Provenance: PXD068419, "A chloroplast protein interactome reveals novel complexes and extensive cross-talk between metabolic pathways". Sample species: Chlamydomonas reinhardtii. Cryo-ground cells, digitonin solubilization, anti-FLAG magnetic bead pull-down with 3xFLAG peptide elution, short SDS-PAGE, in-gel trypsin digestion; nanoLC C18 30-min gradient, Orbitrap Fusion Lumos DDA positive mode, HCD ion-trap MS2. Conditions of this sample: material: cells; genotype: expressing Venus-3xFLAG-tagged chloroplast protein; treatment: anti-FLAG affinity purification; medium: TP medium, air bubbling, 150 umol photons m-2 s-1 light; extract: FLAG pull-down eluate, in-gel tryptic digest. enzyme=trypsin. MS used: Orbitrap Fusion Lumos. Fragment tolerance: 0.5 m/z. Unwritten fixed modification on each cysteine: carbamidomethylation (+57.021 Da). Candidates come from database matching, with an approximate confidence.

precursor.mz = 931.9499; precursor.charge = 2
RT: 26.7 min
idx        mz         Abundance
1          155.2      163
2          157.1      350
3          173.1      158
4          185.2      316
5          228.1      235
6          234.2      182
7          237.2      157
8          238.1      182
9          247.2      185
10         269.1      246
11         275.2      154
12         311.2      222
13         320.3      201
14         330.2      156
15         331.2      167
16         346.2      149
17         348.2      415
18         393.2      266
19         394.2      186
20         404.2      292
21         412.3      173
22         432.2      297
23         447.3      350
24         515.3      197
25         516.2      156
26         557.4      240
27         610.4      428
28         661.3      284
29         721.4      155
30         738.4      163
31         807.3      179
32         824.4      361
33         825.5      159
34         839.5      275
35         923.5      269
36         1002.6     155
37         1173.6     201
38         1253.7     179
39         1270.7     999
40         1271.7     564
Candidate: GVATTYPGNYTQYVNSK - very high, 99%
Formula: C83H123N21O28
Theoretical neutral mass: 1861.8846 Da
Species: Chlamydomonas reinhardtii
Precursor neutral mass: 1861.885 Da
Residues the ladder does not order: G1-V2, T4-Y6, G8-N9, S16-K17
Labelled peaks: 157.1 b2; 228.1 b3; 234.2 y2; 311.2 b4-H2O; 330.2 y3-H2O; 331.2 y3-NH3; 348.2 y3; 412.3 b5-H2O; 447.3 y4; 610.4 y5; 721.4 y6-NH3; 738.4 y6; 839.5 y7; 1002.6 y8; 1173.6 y10; 1253.7 b12; 1270.7 y11; 1271.7 y11 13C